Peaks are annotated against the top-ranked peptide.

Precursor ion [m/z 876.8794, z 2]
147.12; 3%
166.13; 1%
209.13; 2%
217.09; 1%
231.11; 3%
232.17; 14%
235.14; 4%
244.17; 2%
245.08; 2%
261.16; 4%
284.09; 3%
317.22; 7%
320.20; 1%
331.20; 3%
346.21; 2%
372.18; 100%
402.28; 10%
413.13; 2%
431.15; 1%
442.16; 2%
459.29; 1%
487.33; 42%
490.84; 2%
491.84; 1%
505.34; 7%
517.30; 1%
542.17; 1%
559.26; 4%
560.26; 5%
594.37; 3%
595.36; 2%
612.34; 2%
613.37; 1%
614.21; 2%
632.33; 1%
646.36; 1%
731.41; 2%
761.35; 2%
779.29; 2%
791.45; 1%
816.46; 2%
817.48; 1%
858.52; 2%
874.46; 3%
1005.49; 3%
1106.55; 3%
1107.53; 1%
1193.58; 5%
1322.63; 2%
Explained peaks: y1 +K = 147.12 | y2 +P = 244.17 | y3 +S = 331.20 | y5 +SV = 517.30 | y6 +D = 632.33 | y7 +E = 761.35 | y8 +L = 874.46 | y9 +M = 1005.49 | y10 +T = 1106.55 | y11 +S = 1193.58 | y12 +E = 1322.63 | b4 = 431.15 | b3-H2O = 284.09 | b4-H2O = 413.13 | b5-H2O = 542.17
Peptide matches:
#1 EGDEESTMLEDSVSPK: high, 90%
Mods: none
Chemical formula: C70H113N17O33S
Precursor error: +2.0 ppm
Matched intensity: 13%
Bonds covered: 11 of 15
Source protein: Talin-1 (TLN1, Q9Y490)
Protein positions: 412-427
Residues the ladder does not order: E1-E4, S12-V13

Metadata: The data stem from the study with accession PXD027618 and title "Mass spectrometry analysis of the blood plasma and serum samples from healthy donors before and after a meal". Species: Homo sapiens. Recorded for this sample: material: blood serum; clinical group: healthy; extract: endogenous peptides (below 10 kDa ultrafiltrate, C18 desalted). The workflow contained no protease digestion step. Recorded on Q Exactive HF.